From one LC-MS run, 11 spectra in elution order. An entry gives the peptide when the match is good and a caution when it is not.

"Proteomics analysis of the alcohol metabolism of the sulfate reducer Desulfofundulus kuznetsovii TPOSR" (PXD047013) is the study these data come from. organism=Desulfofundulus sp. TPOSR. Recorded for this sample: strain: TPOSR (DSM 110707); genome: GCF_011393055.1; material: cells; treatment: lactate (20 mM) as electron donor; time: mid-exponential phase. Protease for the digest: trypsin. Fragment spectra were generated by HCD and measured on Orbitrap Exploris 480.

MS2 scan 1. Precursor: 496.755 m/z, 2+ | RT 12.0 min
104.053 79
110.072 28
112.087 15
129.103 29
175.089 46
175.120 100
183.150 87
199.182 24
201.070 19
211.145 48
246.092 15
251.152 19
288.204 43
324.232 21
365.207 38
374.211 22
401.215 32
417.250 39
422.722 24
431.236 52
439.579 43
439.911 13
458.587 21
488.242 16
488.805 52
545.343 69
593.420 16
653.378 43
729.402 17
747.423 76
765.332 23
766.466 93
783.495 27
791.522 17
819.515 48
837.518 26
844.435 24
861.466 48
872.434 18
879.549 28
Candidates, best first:
1) MNW[+15.9949]KELR, very likely
Elemental formula: C43H69N13O12S; Backbone bonds with an ion: 6 of 6
Fragment assignments: 104.053 [imm. M] | 112.087 [imm. R-NH3] | 175.120 [y1] | 246.092 [b2] | 288.204 [y2] | 365.207 [y5-H2O++] | 374.211 [y5++] | 417.250 [y3] | 422.722 [y6-NH3++] | 431.236 [y6++] | 488.242 [precursor-NH3++] | 545.343 [y4] | 729.402 [y5-H2O] | 747.423 [y5] | 844.435 [y6-NH3] | 861.466 [y6]

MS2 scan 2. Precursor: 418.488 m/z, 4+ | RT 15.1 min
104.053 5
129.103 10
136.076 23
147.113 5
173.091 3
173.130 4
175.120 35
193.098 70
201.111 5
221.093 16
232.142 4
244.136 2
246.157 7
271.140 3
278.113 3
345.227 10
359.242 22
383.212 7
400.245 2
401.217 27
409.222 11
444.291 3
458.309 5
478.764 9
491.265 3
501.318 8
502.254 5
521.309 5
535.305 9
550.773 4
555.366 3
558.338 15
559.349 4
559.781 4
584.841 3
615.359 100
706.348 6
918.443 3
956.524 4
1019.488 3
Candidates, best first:
1) AEKTQRLEIVTPER isolated at M+1, likely
Fragment assignments: 173.091 [a2] | 175.120 [y1] | 201.111 [y3++] | 401.217 [y3] | 478.764 [b8++] | 535.305 [b9++] | 584.841 [b10++] | 956.524 [b8]

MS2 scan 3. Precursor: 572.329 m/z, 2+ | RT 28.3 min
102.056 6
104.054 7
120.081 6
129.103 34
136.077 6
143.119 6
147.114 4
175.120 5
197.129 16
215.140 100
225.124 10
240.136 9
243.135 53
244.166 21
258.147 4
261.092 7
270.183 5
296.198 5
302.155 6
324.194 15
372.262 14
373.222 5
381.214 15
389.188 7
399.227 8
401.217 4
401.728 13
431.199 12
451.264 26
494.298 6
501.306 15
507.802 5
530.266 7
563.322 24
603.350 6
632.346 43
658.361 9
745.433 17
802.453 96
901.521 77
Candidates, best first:
1) EIVGLMEKPK, near certain
Elemental formula: C51H90N12O15S; Backbone bonds with an ion: 9 of 9; Protein: Elongation factor Tu (tuf, A0A1M6M036)
Fragment assignments: 102.056 [a1] | 104.054 [imm. M] | 129.103 [y1-H2O] | 147.114 [y1] | 215.140 [a2] | 225.124 [b2-H2O] | 240.136 [int EK-H2O] | 243.135 [b2] | 244.166 [y2] | 258.147 [int EK] | 261.092 [int ME] | 270.183 [int IVG] | 302.155 [int GLM] | 324.194 [b3-H2O] | 372.262 [y3] | 373.222 [y6++] | 381.214 [b4-H2O] | 389.188 [int MEK] | 399.227 [b4] | 401.728 [y7++] | 431.199 [int GLME] | 451.264 [y8++] | 494.298 [b5-H2O] | 501.306 [y4] | 507.802 [y9++] | 563.322 [precursor-H2O++] | 632.346 [y5] | 745.433 [y6] | 802.453 [y7] | 901.521 [y8]

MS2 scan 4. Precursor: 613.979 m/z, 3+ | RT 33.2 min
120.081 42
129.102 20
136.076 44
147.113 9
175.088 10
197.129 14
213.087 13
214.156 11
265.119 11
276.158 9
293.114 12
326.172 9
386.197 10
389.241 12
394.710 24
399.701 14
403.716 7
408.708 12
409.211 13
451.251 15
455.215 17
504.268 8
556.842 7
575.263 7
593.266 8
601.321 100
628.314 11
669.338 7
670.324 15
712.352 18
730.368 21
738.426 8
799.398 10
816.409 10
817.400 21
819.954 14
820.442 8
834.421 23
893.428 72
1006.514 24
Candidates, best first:
1) QIKDW[+15.9949]FIYEPDLEK, likely
Fragment assignments: 120.081 [imm. F] | 129.102 [y1-H2O] | 136.076 [imm. Y] | 147.113 [y1] | 213.087 [int PD] | 214.156 [a2] | 265.119 [int YE-CO] | 276.158 [y2] | 293.114 [int YE] | 326.172 [int PDL] | 389.241 [y3] | 408.708 [b6-H2O++] | 455.215 [int EPDL] | 504.268 [y4] | 601.321 [y5] | 669.338 [b5-H2O] | 670.324 [b5-NH3] | 712.352 [y6-H2O] | 730.368 [y6] | 816.409 [b6-H2O] | 834.421 [b6] | 893.428 [y7] | 1006.514 [y8]

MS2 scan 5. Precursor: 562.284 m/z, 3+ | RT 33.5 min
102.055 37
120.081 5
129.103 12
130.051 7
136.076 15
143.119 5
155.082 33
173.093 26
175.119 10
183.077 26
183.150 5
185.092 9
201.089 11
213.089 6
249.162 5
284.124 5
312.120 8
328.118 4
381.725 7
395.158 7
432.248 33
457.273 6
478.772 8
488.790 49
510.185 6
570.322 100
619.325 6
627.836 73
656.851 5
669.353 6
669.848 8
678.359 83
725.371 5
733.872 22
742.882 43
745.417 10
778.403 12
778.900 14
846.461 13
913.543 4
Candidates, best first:
1) EAETDYLT[+27.9949]GFLNKR, toss-up
Fragment assignments: 102.055 [a1] | 120.081 [imm. F] | 136.076 [imm. Y] | 173.093 [a2] | 175.119 [y1] | 183.077 [b2-H2O] | 201.089 [b2] | 312.120 [b3-H2O] | 432.248 [y7++] | 488.790 [y8++] | 570.322 [y9++] | 619.325 [y10-NH3++] | 627.836 [y10++] | 669.353 [y11-H2O++] | 669.848 [y11-NH3++] | 678.359 [y11++] | 733.872 [y12-H2O++] | 742.882 [y12++] | 778.403 [y13++] | 778.900 [y13++ 13C] | 846.461 [y7-NH3]

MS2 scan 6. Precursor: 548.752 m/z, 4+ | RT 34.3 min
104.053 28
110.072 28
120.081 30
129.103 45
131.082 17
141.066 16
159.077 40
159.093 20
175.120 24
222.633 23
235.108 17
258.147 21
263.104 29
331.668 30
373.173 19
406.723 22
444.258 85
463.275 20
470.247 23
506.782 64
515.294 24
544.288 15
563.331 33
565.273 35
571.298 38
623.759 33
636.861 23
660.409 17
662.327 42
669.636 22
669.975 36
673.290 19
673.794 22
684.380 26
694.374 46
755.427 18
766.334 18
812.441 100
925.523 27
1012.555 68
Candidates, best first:
1) ANPYIFWKEEDVPGGFER + a calcium ion in place of two protons (+37.947 Da) (site open), toss-up
Fragment assignments: 120.081 [imm. F] | 159.093 [imm. W] | 175.120 [y1] | 331.668 [y6++] | 565.273 [y5] | 662.327 [y6] | 669.636 [y16+++] | 669.975 [y16+++ 13C]

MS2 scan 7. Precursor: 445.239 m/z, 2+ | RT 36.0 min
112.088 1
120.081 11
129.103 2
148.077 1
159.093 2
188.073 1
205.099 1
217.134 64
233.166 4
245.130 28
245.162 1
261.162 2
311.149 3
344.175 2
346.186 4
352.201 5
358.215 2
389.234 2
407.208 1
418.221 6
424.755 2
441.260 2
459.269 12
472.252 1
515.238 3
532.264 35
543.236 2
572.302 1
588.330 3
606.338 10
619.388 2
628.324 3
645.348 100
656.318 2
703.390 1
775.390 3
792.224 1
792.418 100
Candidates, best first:
1) PFLNGRW, near certain
Elemental formula: C43H60N12O9; Backbone bonds with an ion: 5 of 6; Protein: Glyoxylase, beta-lactamase superfamily II (SAMN02745219_02307, A0A1M6IEQ9)
Fragment assignments: 112.088 [imm. R-NH3] | 120.081 [imm. F] | 159.093 [imm. W] | 205.099 [y1] | 217.134 [a2] | 233.166 [int FL-CO] | 245.130 [b2] | 261.162 [int FL] | 344.175 [y2-NH3] | 358.215 [b3] | 418.221 [y3] | 441.260 [int LNGR] | 472.252 [b4] | 515.238 [y4-NH3] | 532.264 [y4] | 628.324 [y5-NH3] | 645.348 [y5] | 775.390 [y6-NH3] | 792.418 [y6]

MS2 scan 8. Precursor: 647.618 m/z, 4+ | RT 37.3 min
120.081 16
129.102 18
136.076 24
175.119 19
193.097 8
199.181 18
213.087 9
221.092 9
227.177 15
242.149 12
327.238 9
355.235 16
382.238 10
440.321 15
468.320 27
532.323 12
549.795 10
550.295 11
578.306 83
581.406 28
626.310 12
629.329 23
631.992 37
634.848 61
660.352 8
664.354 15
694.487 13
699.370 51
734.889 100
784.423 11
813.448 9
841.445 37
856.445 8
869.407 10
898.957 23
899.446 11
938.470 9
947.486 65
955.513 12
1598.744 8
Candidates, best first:
1) ILAGLLLPDGGAAE[+14.0157]IAGYDVVRHPR, long shot
Fragment assignments: 136.076 [imm. Y] | 175.119 [y1] | 193.097 [int GY-CO] | 199.181 [a2] | 213.087 [int PD] | 221.092 [int GY] | 227.177 [b2] | 242.149 [int LAG] | 327.238 [a4] | 355.235 [b4] | 382.238 [y6++] | 468.320 [b5] | 549.795 [y9++] | 550.295 [y9++ 13C] | 581.406 [b6] | 631.992 [y18+++] | 694.487 [b7] | 784.423 [y14++] | 841.445 [y16++] | 898.957 [y17++] | 947.486 [y18++]

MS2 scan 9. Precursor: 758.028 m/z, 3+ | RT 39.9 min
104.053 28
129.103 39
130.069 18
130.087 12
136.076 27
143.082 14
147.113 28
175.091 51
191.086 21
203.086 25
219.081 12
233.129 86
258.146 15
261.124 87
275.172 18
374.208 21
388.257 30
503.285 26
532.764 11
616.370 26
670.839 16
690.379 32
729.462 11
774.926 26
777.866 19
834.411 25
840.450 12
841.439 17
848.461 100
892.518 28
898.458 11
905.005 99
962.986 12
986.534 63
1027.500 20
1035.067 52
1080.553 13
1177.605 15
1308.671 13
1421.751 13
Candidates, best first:
1) SMEEKLAAEIMDAANNTGGAVK + a sodium ion in place of a proton (+21.982 Da) (site open), toss-up
Fragment assignments: 104.053 [imm. M] | 129.103 [y1-H2O] | 130.087 [y1-NH3] | 147.113 [y1] | 191.086 [a2] | 219.081 [b2] | 258.146 [y6-NH3++] | 777.866 [y16++] | 834.411 [y17++] | 898.458 [y18++] | 962.986 [y19++] | 1027.500 [y20++]

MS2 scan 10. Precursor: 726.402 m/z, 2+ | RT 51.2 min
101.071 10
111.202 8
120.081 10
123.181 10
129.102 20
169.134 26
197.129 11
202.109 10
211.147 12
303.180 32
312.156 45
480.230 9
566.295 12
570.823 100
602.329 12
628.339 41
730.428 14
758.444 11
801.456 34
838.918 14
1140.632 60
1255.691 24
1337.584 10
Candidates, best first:
1) PVDPELAKLADAGR, very likely
Elemental formula: C63H106N18O21; Backbone bonds with an ion: 6 of 13; Protein: Iron-sulfur cluster carrier protein (SAMN02745219_03435, A0A1M6MHC4)
Fragment assignments: 169.134 [a2] | 197.129 [b2] | 303.180 [y3] | 312.156 [b3] | 570.823 [y11++] | 602.329 [y6] | 628.339 [y12++] | 730.428 [y7] | 801.456 [y8] | 1140.632 [y11]

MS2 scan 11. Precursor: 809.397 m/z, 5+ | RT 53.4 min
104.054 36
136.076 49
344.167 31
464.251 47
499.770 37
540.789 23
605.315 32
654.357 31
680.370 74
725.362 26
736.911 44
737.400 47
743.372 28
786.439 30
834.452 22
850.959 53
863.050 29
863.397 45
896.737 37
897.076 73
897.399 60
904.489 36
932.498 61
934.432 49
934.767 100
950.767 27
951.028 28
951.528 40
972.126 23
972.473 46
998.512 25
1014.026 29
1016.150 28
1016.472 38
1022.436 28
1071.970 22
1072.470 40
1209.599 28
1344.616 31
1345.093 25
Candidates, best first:
1) SALQNAASIAAMILTTETLVAEKPEKEKDTGMGGGM[+15.9949]PPM + a potassium ion in place of a proton (+37.956 Da) (site open), long shot
2) SALQNAASIAAMILTTETLVAEKPEKEKDTGM[+15.9949]GGGMPPM plus a potassium ion in place of a proton (+37.956 Da), site not determined, long shot
Fragment assignments, assuming the first: 104.054 [imm. M] | 344.167 [y3] | 725.362 [b8-H2O] | 743.372 [b8] | 863.050 [y24+++] | 896.737 [y25+++] | 897.076 [y25+++ 13C] | 934.432 [y26+++] | 934.767 [y26+++ 13C] | 972.126 [y27+++] | 998.512 [b11] | 1022.436 [y19++] | 1071.970 [y20++] | 1072.470 [y20++ 13C] | 1344.616 [y25++]